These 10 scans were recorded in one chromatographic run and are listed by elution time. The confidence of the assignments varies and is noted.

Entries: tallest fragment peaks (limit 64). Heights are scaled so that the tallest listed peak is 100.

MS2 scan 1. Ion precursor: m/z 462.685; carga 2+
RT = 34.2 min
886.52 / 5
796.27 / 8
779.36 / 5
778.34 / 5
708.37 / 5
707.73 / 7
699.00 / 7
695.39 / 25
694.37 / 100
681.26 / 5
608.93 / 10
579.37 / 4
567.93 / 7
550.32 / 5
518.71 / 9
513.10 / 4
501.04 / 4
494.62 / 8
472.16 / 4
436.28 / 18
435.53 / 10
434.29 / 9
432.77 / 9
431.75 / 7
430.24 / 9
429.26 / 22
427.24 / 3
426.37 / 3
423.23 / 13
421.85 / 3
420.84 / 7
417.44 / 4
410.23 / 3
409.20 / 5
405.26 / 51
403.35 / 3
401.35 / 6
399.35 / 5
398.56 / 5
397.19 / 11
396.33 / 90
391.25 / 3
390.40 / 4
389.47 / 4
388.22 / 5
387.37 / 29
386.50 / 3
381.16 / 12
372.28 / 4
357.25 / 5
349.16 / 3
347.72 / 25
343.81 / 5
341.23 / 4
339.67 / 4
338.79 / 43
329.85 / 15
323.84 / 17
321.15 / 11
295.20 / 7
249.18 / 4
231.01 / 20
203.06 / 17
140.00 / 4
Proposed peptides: not identified
Observed mass: 923.355 Da

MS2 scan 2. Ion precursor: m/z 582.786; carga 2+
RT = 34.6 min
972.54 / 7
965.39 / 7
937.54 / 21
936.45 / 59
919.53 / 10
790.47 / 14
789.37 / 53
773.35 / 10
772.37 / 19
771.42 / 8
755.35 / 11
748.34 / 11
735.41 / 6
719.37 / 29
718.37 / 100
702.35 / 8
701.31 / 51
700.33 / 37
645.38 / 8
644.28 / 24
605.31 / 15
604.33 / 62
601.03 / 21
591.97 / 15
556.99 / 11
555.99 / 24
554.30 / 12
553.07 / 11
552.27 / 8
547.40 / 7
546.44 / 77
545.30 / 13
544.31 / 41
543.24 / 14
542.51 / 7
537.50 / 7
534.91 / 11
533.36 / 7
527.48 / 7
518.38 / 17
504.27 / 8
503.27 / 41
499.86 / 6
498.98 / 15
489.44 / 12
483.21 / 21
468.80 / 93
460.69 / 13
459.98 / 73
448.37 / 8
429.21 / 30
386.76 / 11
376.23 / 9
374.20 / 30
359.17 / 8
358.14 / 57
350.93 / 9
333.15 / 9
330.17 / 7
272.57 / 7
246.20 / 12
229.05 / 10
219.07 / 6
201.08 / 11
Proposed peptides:
1) EVFANTEQAR (almost certain, 99%)
Matched intensity: 59% | Bonds covered: 8 of 9 | Observed mass: 1163.557 Da | Residues whose order the peaks leave open: A9-R10
Matched peaks:
  201.08 a2
  229.05 b2
  246.20 y2
  358.14 b3-H2O
  374.20 y3
  376.23 b3
  429.21 b4-H2O
  468.80 y8++
  503.27 y4
  504.27 y4 isotope
  518.38 y9++
  533.36 a5
  543.24 b5-H2O
  604.33 y5
  605.31 y5 isotope
  644.28 b6-H2O
  701.31 y6-NH3
  702.35 y6-NH3 isotope
  718.37 y6
  719.37 y6 isotope
  771.42 y7-H2O
  772.37 y7-NH3
  789.37 y7
  790.47 y7 isotope
  919.53 b8 or y8-NH3
  936.45 y8
  937.54 y8 isotope
  972.54 b9-H2O

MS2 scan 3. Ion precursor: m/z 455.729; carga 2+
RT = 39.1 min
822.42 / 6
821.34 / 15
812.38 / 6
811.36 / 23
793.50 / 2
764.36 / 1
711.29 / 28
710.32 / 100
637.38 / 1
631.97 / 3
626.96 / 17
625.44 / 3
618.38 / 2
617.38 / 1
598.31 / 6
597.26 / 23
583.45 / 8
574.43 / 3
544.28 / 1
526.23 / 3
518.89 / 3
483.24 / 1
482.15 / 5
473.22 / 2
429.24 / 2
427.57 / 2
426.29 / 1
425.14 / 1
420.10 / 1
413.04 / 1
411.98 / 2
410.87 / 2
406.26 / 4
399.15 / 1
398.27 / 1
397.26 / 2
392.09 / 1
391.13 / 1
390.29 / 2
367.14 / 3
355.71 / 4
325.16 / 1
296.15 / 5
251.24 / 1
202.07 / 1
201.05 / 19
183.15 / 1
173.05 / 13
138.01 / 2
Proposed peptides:
1) VTIDDGYK (almost certain, 98%)
Matched intensity: 73% | Bonds covered: 5 of 7 | Observed mass: 909.443 Da | Residues whose order the peaks leave open: G6-K8
Matched peaks:
  173.05 a2
  201.05 b2
  296.15 b3-H2O
  355.71 y6++
  367.14 y3
  397.26 y7-H2O++
  406.26 y7++
  429.24 b4
  482.15 y4
  483.24 y4 isotope
  526.23 b5-H2O
  597.26 y5
  598.31 y5 isotope
  710.32 y6
  711.29 y6 isotope
  811.36 y7
  812.38 y7 isotope

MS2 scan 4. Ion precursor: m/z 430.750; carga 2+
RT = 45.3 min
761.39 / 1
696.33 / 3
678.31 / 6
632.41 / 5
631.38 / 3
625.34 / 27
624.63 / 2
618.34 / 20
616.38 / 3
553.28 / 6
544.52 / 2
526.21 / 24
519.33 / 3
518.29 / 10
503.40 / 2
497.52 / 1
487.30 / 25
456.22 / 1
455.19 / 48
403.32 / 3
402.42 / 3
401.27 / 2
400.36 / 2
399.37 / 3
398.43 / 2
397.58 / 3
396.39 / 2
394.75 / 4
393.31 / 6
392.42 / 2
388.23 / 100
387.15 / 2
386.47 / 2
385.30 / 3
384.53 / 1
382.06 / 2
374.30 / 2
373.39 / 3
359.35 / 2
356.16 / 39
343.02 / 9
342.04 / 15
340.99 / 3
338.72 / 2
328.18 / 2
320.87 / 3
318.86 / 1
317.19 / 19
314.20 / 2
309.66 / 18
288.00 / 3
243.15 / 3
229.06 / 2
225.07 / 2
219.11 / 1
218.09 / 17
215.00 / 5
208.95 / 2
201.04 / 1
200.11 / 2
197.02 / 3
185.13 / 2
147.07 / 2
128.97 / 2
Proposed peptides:
1) EIMVAVAK (highly likely, 95%)
Matched intensity: 69% | Bonds covered: 5 of 7 | Observed mass: 859.485 Da | Residues whose order the peaks leave open: E1-I2, A7-K8
Matched peaks:
  218.09 y2
  225.07 b2-H2O
  243.15 b2
  309.66 y6++
  317.19 y3
  356.16 b3-H2O
  388.23 y4
  455.19 b4-H2O
  456.22 b4-H2O isotope
  487.30 y5
  526.21 b5-H2O
  618.34 y6
  625.34 b6-H2O
  696.33 b7-H2O

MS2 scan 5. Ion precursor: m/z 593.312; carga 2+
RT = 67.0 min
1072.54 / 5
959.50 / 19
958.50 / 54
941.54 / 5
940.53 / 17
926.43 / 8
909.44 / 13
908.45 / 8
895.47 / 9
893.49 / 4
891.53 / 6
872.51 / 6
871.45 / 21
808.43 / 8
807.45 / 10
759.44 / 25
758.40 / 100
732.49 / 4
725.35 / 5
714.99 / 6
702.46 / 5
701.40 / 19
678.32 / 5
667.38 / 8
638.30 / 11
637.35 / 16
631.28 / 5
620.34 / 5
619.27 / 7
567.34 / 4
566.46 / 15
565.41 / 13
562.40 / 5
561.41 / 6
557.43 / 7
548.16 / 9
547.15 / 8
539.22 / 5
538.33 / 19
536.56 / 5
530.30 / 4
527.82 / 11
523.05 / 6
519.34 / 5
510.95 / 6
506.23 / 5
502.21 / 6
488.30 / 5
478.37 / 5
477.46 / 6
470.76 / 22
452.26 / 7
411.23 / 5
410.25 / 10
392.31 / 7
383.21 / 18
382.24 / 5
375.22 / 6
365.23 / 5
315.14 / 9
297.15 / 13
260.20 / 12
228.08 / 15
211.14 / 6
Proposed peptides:
1) LNSLGYYDLK (almost certain, 99%)
Matched intensity: 61% | Bonds covered: 8 of 9 | Observed mass: 1184.609 Da | Residues whose order the peaks leave open: L9-K10
Matched peaks:
  211.14 b2-NH3
  228.08 b2
  260.20 y2
  297.15 b3-H2O
  315.14 b3
  375.22 y3
  410.25 b4-H2O
  470.76 y8-H2O++
  527.82 y9-H2O++
  538.33 y4
  539.22 y4 isotope
  631.28 b6-NH3
  701.40 y5
  702.46 y5 isotope
  758.40 y6
  759.44 y6 isotope
  871.45 y7
  872.51 y7 isotope
  908.45 b8-H2O
  909.44 b8-NH3
  926.43 b8
  940.53 y8-H2O
  958.50 y8
  959.50 y8 isotope
  1072.54 y9

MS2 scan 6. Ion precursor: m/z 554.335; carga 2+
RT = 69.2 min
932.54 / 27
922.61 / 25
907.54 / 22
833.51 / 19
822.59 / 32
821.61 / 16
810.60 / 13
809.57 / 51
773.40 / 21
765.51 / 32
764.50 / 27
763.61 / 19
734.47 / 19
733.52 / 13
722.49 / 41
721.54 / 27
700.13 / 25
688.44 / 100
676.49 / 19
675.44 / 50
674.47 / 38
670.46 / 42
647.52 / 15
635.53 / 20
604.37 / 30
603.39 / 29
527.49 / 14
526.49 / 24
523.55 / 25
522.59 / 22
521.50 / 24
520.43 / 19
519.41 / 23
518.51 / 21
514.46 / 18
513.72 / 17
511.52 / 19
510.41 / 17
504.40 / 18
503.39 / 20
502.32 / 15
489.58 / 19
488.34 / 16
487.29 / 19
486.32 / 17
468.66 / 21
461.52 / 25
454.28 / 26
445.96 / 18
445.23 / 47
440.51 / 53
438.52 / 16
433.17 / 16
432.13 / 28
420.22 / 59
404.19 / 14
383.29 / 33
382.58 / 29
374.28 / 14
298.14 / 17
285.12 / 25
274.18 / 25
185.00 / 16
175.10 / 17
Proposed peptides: unassigned
Observed mass: 1106.655 Da

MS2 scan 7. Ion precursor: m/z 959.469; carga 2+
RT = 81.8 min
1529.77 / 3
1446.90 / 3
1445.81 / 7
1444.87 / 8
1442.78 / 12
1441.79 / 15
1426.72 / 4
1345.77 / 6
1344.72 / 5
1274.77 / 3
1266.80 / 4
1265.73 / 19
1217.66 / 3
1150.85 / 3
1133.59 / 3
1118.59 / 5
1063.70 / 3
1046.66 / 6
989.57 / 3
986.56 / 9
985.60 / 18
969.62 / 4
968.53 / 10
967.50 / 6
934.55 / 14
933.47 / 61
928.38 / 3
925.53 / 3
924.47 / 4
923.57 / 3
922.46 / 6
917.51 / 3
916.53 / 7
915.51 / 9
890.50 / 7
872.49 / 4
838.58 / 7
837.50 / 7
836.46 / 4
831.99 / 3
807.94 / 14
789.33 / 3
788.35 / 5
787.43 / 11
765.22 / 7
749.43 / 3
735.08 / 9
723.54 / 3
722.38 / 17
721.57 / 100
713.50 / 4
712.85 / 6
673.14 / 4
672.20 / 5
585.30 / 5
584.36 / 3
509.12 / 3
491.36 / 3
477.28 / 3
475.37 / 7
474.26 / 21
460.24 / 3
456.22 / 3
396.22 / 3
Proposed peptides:
1) IEFSPPNSIPSFQPDDK (almost certain, 99%)
Matched intensity: 64% | Bonds covered: 9 of 16 | Observed mass: 1916.923 Da | Residues whose order the peaks leave open: I1-E2, F3-S4, P6-N7, F12-Q13, P14-K17
Matched peaks:
  456.22 y4-H2O
  474.26 y4
  475.37 y4 isotope
  477.28 b4
  584.36 y5-H2O
  585.30 y5-NH3
  721.57 y13++
  749.43 y6
  836.46 y7
  838.58 y15++
  872.49 b8
  915.51 y8-H2O
  933.47 y8
  934.55 y8 isotope
  967.50 b9-H2O
  968.53 b9-NH3
  969.62 b9-NH3 isotope
  985.60 b9
  986.56 b9 isotope
  1046.66 y9
  1133.59 y10
  1344.72 y12
  1426.72 b13-H2O
  1441.79 y13
  1442.78 y13 isotope
  1444.87 b13
  1445.81 b13 isotope

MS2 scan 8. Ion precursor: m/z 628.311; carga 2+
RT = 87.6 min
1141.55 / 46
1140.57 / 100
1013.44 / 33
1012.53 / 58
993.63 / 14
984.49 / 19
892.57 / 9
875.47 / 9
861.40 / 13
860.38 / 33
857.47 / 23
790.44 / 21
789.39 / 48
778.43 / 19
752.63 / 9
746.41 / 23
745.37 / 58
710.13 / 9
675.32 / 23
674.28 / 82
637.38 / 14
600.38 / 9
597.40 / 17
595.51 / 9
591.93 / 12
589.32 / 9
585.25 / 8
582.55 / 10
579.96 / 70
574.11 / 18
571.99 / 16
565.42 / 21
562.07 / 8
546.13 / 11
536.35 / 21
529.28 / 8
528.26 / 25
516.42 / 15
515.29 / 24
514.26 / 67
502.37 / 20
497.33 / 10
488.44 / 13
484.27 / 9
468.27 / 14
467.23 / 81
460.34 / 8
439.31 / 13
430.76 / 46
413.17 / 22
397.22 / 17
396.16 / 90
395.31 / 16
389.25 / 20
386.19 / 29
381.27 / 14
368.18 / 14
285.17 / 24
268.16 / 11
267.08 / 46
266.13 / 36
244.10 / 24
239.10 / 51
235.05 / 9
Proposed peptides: no reliable match
Observed mass: 1254.607 Da

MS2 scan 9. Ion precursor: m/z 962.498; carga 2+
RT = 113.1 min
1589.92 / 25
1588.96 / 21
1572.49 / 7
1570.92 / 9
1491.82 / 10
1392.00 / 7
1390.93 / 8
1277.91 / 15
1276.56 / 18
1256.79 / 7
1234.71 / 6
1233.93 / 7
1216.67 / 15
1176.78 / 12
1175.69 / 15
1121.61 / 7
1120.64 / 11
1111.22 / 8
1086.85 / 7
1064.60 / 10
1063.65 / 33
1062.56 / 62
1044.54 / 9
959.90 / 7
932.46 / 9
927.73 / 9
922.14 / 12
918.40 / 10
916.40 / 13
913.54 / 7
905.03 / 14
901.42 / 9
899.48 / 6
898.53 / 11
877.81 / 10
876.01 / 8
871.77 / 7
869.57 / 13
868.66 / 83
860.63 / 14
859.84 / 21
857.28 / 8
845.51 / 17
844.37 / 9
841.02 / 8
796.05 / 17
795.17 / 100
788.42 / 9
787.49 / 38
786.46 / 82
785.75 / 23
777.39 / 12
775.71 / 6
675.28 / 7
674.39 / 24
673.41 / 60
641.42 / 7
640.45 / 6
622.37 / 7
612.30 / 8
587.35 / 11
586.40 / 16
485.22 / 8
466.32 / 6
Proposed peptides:
1) TSFPTNTLLYLSTFYR (almost certain, 99%)
Matched intensity: 62% | Bonds covered: 10 of 15 | Observed mass: 1922.981 Da | Residues whose order the peaks leave open: T1-S2, N6-T7, L9-Y10, F14-R16
Matched peaks:
  485.22 y3
  586.40 y4
  673.41 y5
  674.39 y5 isotope
  786.46 y6
  787.49 y6 isotope
  795.17 y13++
  844.37 b8-H2O
  845.51 b8-NH3
  868.66 y14++
  932.46 y7-NH3
  1044.54 y8-H2O
  1062.56 y8
  1063.65 y8 isotope
  1120.64 b10-H2O
  1175.69 y9
  1176.78 y9 isotope
  1390.93 y11
  1392.00 y11 isotope
  1491.82 y12
  1570.92 y13-H2O
  1588.96 y13
  1589.92 y13 isotope

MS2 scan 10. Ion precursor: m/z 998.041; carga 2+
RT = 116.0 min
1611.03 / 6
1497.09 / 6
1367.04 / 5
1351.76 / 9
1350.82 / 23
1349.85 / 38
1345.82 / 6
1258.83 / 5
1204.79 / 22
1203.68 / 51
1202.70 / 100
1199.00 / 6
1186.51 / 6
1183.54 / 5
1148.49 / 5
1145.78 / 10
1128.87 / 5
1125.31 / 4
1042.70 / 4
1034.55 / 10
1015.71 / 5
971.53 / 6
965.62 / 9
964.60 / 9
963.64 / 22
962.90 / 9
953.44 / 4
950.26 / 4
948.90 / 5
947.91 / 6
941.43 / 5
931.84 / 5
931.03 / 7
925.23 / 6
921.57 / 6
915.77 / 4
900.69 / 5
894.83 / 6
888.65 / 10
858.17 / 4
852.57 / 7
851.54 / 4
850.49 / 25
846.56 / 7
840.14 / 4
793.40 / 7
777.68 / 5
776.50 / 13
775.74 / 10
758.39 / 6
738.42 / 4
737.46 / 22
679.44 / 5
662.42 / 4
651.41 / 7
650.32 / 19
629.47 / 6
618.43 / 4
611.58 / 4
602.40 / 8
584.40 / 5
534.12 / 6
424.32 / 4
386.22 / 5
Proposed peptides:
1) IGLTNFFPAAILSPENYK (highly likely, 90%)
Matched intensity: 62% | Bonds covered: 9 of 17 | Observed mass: 1994.067 Da | Residues whose order the peaks leave open: I1-T4, N5-F6, P8-A9, P14-E15, N16-K18
Matched peaks:
  424.32 y3
  618.43 a6
  629.47 b6-NH3
  650.32 y5
  651.41 y5 isotope
  737.46 y6
  738.42 y6 isotope
  776.50 b7-NH3
  777.68 b7-NH3 isotope
  793.40 b7
  850.49 y7
  851.54 y7 isotope
  963.64 y8
  964.60 y8 isotope
  1015.71 b10-NH3
  1034.55 y9
  1145.78 b11
  1202.70 y11
  1203.68 y11 isotope
  1258.83 b12
  1345.82 b13
  1349.85 y12
  1350.82 y12 isotope
  1611.03 y14

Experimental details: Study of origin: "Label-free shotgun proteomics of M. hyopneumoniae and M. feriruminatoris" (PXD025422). The study's record names Mesomycoplasma hyopneumoniae 232 and Mycoplasma feriruminatoris. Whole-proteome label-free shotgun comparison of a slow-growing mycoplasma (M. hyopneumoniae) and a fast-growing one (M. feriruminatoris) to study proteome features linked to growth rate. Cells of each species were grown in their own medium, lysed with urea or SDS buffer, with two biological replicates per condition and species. Recorded for this sample: strain: 232; material: cells; medium: Hayflick medium without glucose with 0.5% sodium pyruvate; time: 48 h growth. The protein sample was treated with trypsin for digestion. Peptides were fragmented with CID and the spectra were recorded on LTQ Orbitrap Velos. Fragment tolerance: 0.5 m/z.